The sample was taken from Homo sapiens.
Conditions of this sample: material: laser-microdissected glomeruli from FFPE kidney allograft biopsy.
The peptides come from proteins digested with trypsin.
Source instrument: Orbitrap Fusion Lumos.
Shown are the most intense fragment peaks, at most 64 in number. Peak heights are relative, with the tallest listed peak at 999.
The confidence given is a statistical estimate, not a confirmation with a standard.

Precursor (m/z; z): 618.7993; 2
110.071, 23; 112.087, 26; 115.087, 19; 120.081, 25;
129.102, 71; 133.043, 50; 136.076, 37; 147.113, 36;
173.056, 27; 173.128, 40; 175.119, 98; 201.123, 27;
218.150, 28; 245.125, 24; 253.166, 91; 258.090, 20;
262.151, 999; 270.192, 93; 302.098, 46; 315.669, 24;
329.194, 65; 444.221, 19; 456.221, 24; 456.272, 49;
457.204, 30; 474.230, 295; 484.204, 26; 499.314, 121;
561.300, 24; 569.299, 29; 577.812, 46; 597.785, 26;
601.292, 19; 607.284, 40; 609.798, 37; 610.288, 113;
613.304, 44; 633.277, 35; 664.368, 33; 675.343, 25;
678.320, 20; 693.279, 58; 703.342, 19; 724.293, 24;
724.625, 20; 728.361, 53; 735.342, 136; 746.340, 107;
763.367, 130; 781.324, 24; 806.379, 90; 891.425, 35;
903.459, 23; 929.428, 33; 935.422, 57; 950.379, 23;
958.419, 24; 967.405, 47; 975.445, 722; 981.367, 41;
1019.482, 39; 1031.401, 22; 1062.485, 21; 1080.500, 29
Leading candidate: IRWC(triox)RPDSR (90%)
Mods: trioxidation on C4 | Calculated mass: 1235.5829 Da | Precursor mass error: +0.9 ppm | Intensity explained: 65% | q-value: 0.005 | Protein match: Keratin-associated protein 1-5 (KRTAP1-5, Q9BYS1) | Neutral mass: 1235.584 Da
Annotated peaks:
- y2, 262.15
- b7, 975.45
- y4, 474.23
- b5, 763.37
- precursor-NH3²⁺, 610.29
- b5-NH3, 746.34
- y1, 175.12
- b2, 270.19
- b2-NH3, 253.17
- b3, 456.27
- y7, 967.41
- y5-NH3, 613.30
- precursor-H2O²⁺, 609.80
- y4-NH3, 457.20
- imm. R-NH3, 112.09
- y7²⁺, 484.20
- y2-NH3, 245.13
- y5²⁺, 315.67
- y4-H2O, 456.22
- y6, 781.32
- b7-NH3, 958.42
- y7-NH3, 950.38
- b8, 1062.49